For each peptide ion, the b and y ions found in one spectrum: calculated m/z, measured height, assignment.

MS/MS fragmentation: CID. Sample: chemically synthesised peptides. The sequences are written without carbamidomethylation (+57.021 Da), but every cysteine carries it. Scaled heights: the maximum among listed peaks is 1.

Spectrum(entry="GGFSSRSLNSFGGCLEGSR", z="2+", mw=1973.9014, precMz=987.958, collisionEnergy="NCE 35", peak_list=[(319.172,0.48,"y3"),(349.151,0.10,"b4"),(436.183,0.12,"b5"),(448.215,0.16,"y4"),(453.725,0.12,"b9++"),(491.724,0.04,"y9++"),(497.241,0.03,"b10++"),(535.240,0.09,"y10++"),(561.299,0.22,"y5"),(592.262,0.73,"y11++"),(592.284,0.73,"b6"),(599.286,0.15,"b12++"),(679.316,0.15,"b7"),(692.320,0.05,"y13++"),(707.812,0.14,"b14++"),(721.330,0.24,"y6"),(764.354,0.17,"b15++"),(770.370,0.29,"y14++"),(778.351,0.38,"y7"),(792.400,0.28,"b8"),(813.886,0.16,"y15++"),(835.373,0.85,"y8"),(857.386,0.29,"b17++"),(857.402,0.29,"y16++"),(900.902,0.09,"b18++"),(906.443,0.69,"b9"),(930.937,0.29,"y17++"),(959.447,0.28,"y18++"),(982.441,0.20,"y9"),(993.475,0.05,"b10"),(1069.473,0.60,"y10"),(1140.543,0.47,"b11"),(1183.516,0.51,"y11"),(1197.565,0.19,"b12"),(1254.586,0.25,"b13"),(1296.600,0.29,"y12"),(1383.632,1.00,"y13"),(1414.617,0.14,"b14"),(1527.701,0.13,"b15"),(1626.765,0.02,"y15"),(1656.744,0.76,"b16"),(1713.765,0.03,"b17"),(1713.797,0.03,"y16"),(1800.797,0.10,"b18")])

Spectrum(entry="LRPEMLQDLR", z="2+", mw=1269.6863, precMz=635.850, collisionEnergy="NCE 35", peak_list=[(270.192,0.05,"b2"),(288.203,0.60,"y2"),(314.168,0.01,"b5++"),(367.245,0.01,"b3"),(388.210,0.01,"y6++"),(403.230,0.01,"y3"),(492.253,0.01,"b8++"),(496.288,0.04,"b4"),(501.258,0.03,"y8++"),(531.289,0.02,"y4"),(579.308,0.03,"y9++"),(627.328,0.14,"b5"),(644.373,0.01,"y5"),(740.412,0.01,"b6"),(775.413,0.04,"y6"),(868.471,0.01,"b7"),(904.456,0.01,"y7"),(983.498,1.00,"b8"),(1001.508,0.18,"y8"),(1096.582,0.04,"b9")])

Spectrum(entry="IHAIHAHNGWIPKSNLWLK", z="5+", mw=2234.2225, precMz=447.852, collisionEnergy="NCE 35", peak_list=[(147.113,0.02,"y1"),(191.448,0.01,"b5+++"),(215.127,0.01,"b6+++"),(218.139,0.01,"b4++"),(223.642,0.01,"y3++"),(251.150,0.03,"b2"),(260.197,0.02,"y2"),(280.184,0.01,"y4++"),(286.669,0.01,"b5++"),(296.848,0.01,"y7+++"),(298.828,0.03,"b8+++"),(317.835,0.07,"b9+++"),(322.187,0.01,"b3"),(329.199,0.06,"y8+++"),(337.205,0.01,"y5++"),(366.894,0.01,"y9+++"),(379.862,0.25,"b10+++"),(390.717,0.04,"b7++"),(417.556,0.03,"b11+++"),(428.920,0.06,"y10+++"),(435.271,0.02,"b4"),(447.927,0.01,"y11+++"),(476.249,0.05,"b9++"),(485.942,0.02,"y12+++"),(492.605,0.01,"b13+++"),(493.295,1.00,"y8++"),(521.616,0.01,"b14+++"),(531.628,0.05,"y13+++"),(549.837,0.09,"y9++"),(555.307,0.16,"y14+++"),(559.360,0.07,"y4"),(559.630,0.07,"b15+++"),(569.289,0.36,"b10++"),(572.330,0.02,"b5"),(600.993,0.01,"y15+++"),(625.831,0.04,"b11++"),(638.688,0.01,"y16+++"),(642.877,0.03,"y10++"),(643.367,0.03,"b6"),(659.352,0.01,"b17+++"),(671.388,0.01,"y11++"),(673.403,0.01,"y5"),(674.357,0.01,"b12++"),(728.409,0.01,"y12++"),(738.405,0.01,"b13++"),(760.435,0.04,"y6"),(780.426,0.01,"b7"),(888.530,0.01,"y7"),(894.469,0.01,"b8"),(895.484,0.01,"b16++"),(951.491,0.01,"b9"),(985.583,0.01,"y8"),(1137.570,0.01,"b10"),(1250.654,0.01,"b11")])